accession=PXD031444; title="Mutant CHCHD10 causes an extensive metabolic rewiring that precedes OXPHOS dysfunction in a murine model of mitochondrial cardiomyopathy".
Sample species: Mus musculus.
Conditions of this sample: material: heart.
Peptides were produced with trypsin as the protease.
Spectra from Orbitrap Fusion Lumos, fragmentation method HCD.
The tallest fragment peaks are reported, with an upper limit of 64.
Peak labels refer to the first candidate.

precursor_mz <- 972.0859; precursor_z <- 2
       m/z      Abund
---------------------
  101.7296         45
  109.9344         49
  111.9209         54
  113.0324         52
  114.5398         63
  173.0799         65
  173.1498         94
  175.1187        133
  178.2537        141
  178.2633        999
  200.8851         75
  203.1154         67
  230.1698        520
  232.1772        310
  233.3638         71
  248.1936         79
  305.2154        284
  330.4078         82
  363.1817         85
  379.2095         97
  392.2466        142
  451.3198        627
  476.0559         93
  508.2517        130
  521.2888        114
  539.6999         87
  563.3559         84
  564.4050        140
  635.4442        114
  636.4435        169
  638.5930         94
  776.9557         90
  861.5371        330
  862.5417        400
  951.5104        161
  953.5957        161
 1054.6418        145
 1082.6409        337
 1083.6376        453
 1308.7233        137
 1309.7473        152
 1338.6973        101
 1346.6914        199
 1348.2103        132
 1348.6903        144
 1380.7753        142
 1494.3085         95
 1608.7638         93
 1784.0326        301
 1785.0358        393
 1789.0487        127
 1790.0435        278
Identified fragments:
451.3198,y1
564.4050,y2
635.4442,y3
861.5371,y5
392.2466,b1
521.2888,b2
953.5957,b3
1082.6409,b4
1308.7233,b6
1054.6418,a4
305.2154,tag ion
1083.6376,b4+i
Top candidate: [TMTpro]-SEK[TMTpro]EPEAIK[TMTpro] - 99%
Mods: a TMTpro tag on the N-terminus, a TMTpro tag on K3 and a TMTpro tag on K9; Calculated mass: 1942.1557 Da; Intensity explained: 31%; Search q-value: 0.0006; Protein match: Titin (Ttn, A2ASS6); Taxon: Mus musculus; Neutral mass: 1942.157 Da; Residues the ladder does not order: P5-E6